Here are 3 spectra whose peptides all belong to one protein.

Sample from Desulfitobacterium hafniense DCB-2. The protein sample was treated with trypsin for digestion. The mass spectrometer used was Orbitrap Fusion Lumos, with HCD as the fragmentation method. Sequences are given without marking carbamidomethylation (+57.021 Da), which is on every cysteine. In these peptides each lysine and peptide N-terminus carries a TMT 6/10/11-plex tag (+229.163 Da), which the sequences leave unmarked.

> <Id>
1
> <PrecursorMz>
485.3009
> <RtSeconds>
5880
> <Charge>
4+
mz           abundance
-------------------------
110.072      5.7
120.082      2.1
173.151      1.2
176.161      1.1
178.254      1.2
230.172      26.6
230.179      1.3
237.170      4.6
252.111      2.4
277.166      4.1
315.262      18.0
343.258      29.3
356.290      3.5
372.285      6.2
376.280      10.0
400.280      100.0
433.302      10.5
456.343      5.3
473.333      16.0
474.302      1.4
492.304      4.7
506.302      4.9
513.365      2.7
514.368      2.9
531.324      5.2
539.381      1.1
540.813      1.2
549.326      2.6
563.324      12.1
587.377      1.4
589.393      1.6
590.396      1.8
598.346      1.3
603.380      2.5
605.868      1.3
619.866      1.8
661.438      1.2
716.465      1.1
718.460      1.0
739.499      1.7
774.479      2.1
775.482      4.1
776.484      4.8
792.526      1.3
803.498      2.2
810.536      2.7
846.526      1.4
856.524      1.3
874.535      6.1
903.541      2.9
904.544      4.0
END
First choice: LLM(+15.99)LSAHNILNPK, 99%
Matched peaks:
immonium H	110.072
tag ion	230.172
y2 2+	237.170
a1	315.262
b1	343.258
y1	376.280
b2	456.343
y2	473.333
b7 2+	506.302
b3-CH4SO	539.381
b8 2+	563.324
y3	587.377
b3	603.380
b9 2+	619.866
b4	716.465
b5-CH4SO	739.499
b5	803.498
b6-CH4SO	810.536
b6-H2O	856.524
b6	874.535

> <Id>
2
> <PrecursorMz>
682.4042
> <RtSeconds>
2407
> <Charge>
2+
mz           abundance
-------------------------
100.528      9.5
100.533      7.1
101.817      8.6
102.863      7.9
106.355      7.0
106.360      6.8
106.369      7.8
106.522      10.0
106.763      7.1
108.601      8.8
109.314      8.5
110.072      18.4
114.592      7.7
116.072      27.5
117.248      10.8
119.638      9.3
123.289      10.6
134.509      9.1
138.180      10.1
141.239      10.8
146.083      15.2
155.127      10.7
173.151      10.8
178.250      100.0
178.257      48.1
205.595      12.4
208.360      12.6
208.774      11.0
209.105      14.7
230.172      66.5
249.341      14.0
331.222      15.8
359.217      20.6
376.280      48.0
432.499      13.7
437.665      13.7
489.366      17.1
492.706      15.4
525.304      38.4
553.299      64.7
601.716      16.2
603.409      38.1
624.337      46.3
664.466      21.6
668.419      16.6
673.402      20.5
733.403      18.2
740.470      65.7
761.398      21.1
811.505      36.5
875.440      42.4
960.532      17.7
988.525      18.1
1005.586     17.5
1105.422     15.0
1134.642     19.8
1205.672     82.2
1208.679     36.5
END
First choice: EGHAHNIK, 99%
Matched peaks:
immonium H	110.072
int(HA)	209.105
tag ion	230.172
a1	331.222
b1	359.217
y1	376.280
y2	489.366
a3	525.304
b3	553.299
y3	603.409
b4	624.337
precursor-H2O 2+	673.402
a5	733.403
y4	740.470
b5	761.398
y5	811.505
b6	875.440
a7	960.532
b7	988.525
y7	1005.586

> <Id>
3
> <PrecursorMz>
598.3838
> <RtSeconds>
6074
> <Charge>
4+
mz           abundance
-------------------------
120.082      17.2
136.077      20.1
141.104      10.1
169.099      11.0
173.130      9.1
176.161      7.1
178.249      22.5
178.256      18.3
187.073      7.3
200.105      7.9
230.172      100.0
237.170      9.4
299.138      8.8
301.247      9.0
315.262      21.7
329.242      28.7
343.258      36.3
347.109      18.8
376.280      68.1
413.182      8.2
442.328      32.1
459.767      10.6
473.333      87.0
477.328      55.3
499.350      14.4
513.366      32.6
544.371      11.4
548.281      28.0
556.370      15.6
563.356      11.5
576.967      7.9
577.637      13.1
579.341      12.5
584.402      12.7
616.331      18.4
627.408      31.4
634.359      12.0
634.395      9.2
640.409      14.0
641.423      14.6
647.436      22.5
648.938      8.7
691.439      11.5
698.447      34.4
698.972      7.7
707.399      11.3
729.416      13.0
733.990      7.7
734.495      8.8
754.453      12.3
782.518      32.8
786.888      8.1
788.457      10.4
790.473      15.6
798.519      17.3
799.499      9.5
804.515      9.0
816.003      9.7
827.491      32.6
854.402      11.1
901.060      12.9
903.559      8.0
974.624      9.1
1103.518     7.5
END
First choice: VIAAGGEPAVARPVLLGITK, 99%
Matched peaks:
int(AAG)	200.105
tag ion	230.172
a1	301.247
b1	329.242
y1	376.280
b2	442.328
y2	477.328
b3	513.366
b4	584.402
b5	641.423
y4	647.436
y10 2+	648.938
b6	698.447
y12 2+	733.990
y12 2+ M+1	734.495
y13 2+	782.518
a7	799.499
b15 2+	816.003
b7	827.491
b17 2+	901.060

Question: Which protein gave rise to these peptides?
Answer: DNA-directed RNA polymerase subunit beta' (rpoC, Q250N9).

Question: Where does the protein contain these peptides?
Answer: EGHAHNIK (383-390), LLMLSAHNILNPK (477-489), VIAAGGEPAVARPVLLGITK (1066-1085).

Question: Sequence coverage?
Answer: Coverage = 41/1161 residues = 4%.